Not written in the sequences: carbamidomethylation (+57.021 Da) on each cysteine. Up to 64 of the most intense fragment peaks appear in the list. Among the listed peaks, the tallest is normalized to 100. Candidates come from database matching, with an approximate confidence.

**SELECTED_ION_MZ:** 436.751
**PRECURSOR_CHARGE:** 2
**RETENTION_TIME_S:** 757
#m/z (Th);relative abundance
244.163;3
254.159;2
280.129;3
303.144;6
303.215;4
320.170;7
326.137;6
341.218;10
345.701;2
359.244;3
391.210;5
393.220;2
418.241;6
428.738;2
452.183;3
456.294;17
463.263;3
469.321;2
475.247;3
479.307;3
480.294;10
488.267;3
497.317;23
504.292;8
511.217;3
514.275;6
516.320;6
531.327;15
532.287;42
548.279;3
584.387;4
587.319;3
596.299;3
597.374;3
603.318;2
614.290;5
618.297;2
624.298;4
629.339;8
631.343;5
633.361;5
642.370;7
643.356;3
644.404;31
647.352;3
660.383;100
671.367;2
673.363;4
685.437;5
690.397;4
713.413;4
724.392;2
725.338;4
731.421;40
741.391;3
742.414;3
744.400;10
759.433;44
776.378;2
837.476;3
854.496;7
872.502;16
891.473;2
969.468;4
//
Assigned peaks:
y2	244.163
y3	341.218
y4	497.317
y5	660.383
y6	731.421
b4	532.287
b5	629.339
y4-18	479.307
y4-17	480.294
y5-17	643.356
b4-18	514.275
a4	504.292
prec	872.502
int RP	254.159
int YR	320.170
int AYR	391.210
Candidates:
1. [+27.9949]-LAYRPPK [85%]
Theoretical neutral mass: 871.4916 Da
Share of listed intensity explained: 51%
Backbone bonds with an ion: 5 of 6
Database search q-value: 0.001
Protein's organism: Mus musculus
Neutral mass: 871.487 Da
Residues whose order the peaks leave open: P6-K7

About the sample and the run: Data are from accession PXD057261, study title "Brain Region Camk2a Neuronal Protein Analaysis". Species of origin: Mus musculus. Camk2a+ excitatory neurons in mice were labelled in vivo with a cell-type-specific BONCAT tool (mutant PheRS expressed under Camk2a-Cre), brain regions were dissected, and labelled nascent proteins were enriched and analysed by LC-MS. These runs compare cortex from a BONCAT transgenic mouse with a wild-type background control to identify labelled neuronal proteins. Recorded for this sample: extract: BONCAT-labelled protein enrichment (DBCO beads). The enzyme used for digestion was trypsin. Recorded on timsTOF Pro.